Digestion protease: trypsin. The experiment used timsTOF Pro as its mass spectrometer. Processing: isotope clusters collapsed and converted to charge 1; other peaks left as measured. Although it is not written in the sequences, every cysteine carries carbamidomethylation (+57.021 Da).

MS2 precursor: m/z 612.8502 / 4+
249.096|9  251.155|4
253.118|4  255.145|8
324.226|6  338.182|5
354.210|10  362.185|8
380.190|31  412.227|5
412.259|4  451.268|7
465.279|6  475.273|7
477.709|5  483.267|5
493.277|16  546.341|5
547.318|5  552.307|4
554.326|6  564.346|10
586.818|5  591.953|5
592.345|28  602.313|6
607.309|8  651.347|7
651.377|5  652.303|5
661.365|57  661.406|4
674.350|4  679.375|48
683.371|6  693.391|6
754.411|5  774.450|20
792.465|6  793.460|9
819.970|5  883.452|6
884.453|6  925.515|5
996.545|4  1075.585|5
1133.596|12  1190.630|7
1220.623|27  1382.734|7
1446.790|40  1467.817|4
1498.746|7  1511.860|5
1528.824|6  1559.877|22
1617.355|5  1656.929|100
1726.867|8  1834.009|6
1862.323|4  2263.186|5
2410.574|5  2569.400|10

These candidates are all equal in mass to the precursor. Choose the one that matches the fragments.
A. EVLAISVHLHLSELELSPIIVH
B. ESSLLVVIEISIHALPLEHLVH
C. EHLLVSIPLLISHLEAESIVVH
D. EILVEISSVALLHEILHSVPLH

C, sequence EHLLVSIPLLISHLEAESIVVH.

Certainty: 0.99
Fragment matches:
| m/z | ion |
|---|---|
| 1656.93 | y15 |
| 661.37 | b18^3 |
| 679.38 | b6 |
| 1446.79 | y13 |
| 380.19 | b3 |
| 592.35 | b5 |
| 1220.62 | y11 |
| 1559.88 | y14 |
| 774.45 | b7-18 |
| 493.28 | b4 |
| 1133.60 | y10 |
| 564.35 | a5 |
| 354.21 | y3 |
| 249.10 | b2-18 |
| 362.19 | b3-18 |
| 255.15 | y2 |
| 475.27 | b4-18 |
| 451.27 | int LISH |
| 324.23 | int IPL |
| 884.45 | y8+i |
| 683.37 | y6 |
| 792.47 | b7 |
| 554.33 | y5 |
| 465.28 | a4 |
| 883.45 | y8 |
| 819.97 | y15-18^2 |
| 338.18 | int ISH |
| 754.41 | y7 |
| 651.38 | a6 |
| 996.55 | y9 |
| 661.41 | int PLLISH |